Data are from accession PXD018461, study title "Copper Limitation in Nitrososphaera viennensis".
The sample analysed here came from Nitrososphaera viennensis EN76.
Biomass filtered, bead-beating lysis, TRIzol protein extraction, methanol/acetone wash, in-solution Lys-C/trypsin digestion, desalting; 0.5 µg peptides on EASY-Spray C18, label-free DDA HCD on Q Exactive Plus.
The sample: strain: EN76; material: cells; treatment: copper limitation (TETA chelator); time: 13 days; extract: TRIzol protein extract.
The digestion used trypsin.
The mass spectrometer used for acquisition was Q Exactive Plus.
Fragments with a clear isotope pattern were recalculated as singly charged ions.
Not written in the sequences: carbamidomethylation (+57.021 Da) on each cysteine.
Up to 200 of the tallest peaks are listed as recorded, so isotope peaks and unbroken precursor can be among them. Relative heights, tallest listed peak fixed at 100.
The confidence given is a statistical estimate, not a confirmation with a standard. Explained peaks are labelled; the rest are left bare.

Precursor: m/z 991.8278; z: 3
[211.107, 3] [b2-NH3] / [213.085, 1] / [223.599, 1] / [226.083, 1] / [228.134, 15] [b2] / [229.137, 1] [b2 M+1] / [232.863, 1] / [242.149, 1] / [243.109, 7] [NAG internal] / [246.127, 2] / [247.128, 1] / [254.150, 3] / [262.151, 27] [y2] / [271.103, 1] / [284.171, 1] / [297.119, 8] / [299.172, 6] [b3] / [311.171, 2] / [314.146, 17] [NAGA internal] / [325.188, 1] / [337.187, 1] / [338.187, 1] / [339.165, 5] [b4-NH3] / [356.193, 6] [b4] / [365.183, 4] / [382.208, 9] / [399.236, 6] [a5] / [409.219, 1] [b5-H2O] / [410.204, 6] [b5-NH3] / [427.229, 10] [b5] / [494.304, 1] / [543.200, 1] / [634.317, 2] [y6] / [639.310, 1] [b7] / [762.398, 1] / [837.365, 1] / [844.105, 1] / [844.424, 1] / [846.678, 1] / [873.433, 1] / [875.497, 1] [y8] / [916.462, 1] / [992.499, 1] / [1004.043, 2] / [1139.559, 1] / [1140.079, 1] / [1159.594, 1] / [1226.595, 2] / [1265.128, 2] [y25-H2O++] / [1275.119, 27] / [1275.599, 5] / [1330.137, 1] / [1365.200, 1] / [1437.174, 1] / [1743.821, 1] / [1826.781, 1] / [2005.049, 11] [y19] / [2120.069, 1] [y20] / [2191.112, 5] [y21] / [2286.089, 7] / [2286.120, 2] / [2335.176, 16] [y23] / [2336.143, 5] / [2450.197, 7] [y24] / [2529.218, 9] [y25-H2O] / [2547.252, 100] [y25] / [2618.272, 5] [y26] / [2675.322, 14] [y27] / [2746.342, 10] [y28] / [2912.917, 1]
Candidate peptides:
1. LNAGAPDGSADSMAALRSGLNELKSAVDSR | 90%
Formula: C121H205N39O46S
Calculated mass: 2972.4622 Da
Precursor error: -0.2 ppm
Intensity explained: 75%
Bond coverage: 12 of 29
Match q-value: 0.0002
Protein: Uncharacterized protein (NVIE_014250, A0A060HK41)
Residues: 217-246
Taxon: Nitrososphaera viennensis